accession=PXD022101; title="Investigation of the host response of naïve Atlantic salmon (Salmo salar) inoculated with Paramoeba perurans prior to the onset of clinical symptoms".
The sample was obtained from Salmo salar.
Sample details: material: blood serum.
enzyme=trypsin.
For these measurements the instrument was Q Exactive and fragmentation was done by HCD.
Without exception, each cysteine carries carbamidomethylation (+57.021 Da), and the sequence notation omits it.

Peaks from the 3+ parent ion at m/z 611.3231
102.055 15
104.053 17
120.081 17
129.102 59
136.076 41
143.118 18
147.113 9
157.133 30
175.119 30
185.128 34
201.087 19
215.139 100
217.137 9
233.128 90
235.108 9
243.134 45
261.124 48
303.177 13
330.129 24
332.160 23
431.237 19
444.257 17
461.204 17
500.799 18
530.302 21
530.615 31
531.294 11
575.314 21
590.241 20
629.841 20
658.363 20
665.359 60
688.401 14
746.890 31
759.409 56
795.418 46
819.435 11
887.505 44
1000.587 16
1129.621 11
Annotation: imm E 102.055, imm Y 136.076, y1 175.119, internal AE 201.087, a2 215.139, internal PY-CO 233.128, internal YA 235.108, b2 243.134, internal PY 261.124, y2 303.177, internal AEE 330.129, internal PYA 332.160, y3 431.237, y7++ 444.257, internal EPYA 461.204, y8++ 500.799, y4 530.302, y13+++ 530.615, internal PYAEE 590.241, y10++ 629.841, y5 658.363, y11++ 665.359, y12++ 746.890, y6 759.409, y13++ 795.418, y7 887.505, y8 1000.587, y9 1129.621
Likeliest peptide: LEPYAEEIKTQVQQR - confident
Calculated mass: 1830.9476 Da
Error: -0.1 ppm
Explained intensity: 78%
Bond coverage: 13 of 14
Observed mass: 1830.947 Da